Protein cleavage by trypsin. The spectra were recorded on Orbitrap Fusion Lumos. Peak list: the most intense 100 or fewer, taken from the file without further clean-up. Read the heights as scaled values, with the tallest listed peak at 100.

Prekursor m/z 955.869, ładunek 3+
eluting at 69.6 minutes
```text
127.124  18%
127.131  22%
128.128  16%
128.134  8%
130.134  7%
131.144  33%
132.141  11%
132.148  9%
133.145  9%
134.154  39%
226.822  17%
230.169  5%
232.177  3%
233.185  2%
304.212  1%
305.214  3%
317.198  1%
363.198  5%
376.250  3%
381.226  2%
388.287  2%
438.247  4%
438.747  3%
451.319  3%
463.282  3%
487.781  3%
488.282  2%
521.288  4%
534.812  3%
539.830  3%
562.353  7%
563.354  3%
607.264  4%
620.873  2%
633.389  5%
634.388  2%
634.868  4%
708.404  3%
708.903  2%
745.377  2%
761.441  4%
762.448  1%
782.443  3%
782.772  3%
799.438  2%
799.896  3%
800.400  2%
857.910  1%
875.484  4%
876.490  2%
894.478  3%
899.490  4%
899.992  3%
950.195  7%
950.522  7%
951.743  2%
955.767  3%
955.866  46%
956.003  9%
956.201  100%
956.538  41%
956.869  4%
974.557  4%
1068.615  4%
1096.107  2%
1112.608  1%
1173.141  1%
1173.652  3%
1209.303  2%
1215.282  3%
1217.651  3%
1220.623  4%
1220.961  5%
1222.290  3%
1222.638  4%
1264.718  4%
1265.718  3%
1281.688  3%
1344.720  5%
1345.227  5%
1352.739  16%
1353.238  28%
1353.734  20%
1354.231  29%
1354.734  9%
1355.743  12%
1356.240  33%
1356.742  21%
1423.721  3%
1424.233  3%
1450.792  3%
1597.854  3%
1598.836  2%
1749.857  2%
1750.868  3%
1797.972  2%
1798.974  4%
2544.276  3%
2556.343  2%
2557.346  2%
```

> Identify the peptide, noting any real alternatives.
- [TMTpro]-TDK[TMTpro]DSLFWGEQTIERK[TMTpro], 99%

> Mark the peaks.
y1 = 451.32, y2^2 = 304.21, y6^2 = 539.83, y8 = 1264.72, y9 = 1450.79, y10 = 1597.85, y10^2 = 799.44, y12 = 1797.97, y12^2 = 899.49, y14^2 = 1173.14, y14^3 = 782.44, b2 = 521.29, b4 = 1068.62, b4^2 = 534.81, b6^2 = 634.87, b7^2 = 708.40, b10^2 = 894.48, precursor-NH3^3 = 950.20, precursor^3 = 955.87, whole tag = 305.21, tag reporter = 127.12, tag reporter = 127.13, tag reporter = 128.13, tag reporter = 128.13, tag reporter = 130.13, tag reporter = 131.14, tag reporter = 132.14, tag reporter = 132.15, tag reporter = 133.15, tag reporter = 134.15, b7^2 13C = 708.90, y14^3 13C = 782.77, y12^2 13C = 899.99, precursor-NH3^3 13C = 950.52, precursor^3 13C = 956.20, precursor^3 13C2 = 956.54, precursor^3 13C3 = 956.87, y14^2 13C = 1173.65, y8 13C = 1265.72, y12 13C = 1798.97